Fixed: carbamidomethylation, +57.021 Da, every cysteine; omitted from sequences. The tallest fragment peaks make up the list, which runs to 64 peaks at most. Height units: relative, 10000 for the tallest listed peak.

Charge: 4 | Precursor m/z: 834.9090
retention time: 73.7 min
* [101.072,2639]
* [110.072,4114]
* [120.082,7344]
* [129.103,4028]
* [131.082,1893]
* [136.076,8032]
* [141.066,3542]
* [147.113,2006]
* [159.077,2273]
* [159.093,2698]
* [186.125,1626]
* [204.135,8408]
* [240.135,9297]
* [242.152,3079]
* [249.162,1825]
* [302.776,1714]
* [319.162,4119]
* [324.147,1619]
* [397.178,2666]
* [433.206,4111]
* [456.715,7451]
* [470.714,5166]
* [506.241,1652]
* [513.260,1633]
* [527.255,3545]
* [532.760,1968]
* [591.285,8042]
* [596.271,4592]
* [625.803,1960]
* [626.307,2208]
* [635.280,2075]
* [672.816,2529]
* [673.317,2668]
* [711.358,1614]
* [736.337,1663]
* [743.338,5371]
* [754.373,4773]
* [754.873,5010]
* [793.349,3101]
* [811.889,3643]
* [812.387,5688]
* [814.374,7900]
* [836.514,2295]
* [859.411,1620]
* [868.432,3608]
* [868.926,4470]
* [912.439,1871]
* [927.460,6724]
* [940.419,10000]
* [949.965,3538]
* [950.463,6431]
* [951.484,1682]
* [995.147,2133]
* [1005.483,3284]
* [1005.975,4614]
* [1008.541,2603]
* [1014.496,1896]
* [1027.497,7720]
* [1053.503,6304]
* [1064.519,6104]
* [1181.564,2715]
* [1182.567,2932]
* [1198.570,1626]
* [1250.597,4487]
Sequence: GTVPPSSHETGFIQYLDSGIWHLAFYNDGK [99%]
Formula: C154H218N38O46
Monoisotopic mass: 3335.5887 Da
Error: +5.4 ppm
Explained intensity: 63%
Ions assigned:
* 147.113 = y1
* 204.135 = y2
* 319.162 = y3
* 433.206 = y4
* 596.271 = y5
* 743.338 = y6
* 814.374 = y7
* 927.460 = y8
* 1064.519 = y9
* 532.760 = y9^2+
* 1250.597 = y10
* 625.803 = y10^2+
* 754.373 = y13^2+
* 811.889 = y14^2+
* 868.432 = y15^2+
* 949.965 = y16^2+
* 159.077 = b2
* 129.103 = y1-H2O
* 186.125 = y2-H2O
* 1005.483 = y17-NH3^2+
* 141.066 = b2-H2O
* 240.135 = b3-H2O
* 131.082 = a2
* 242.152 = IQ internal
* 324.147 = WH internal
* 506.241 = PPSSH internal
* 635.280 = PPSSHE internal
* 101.072 = imm Q
* 110.072 = imm H
* 120.082 = imm F
* 136.076 = imm Y
* 159.093 = imm W
* 626.307 = y10^2+ M+1
* 754.873 = y13^2+ M+1
* 812.387 = y14^2+ M+1
* 868.926 = y15^2+ M+1
* 950.463 = y16^2+ M+1

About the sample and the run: Species in the dataset: Mus musculus and Rattus norvegicus. Multi-epitope affinity purifications with many antibodies against synaptic proteins, using solubilized mouse brain membranes, were analysed by label-free MS to map trans-synaptic protein networks; IgG and target-knockout APs serve as negative controls. Knockdown of the tetraspanin T178B in cultured neurons tested its role in the Neurexin-T178-PTPR core module. Peptides were produced with trypsin as the protease. Dissociation method: HCD.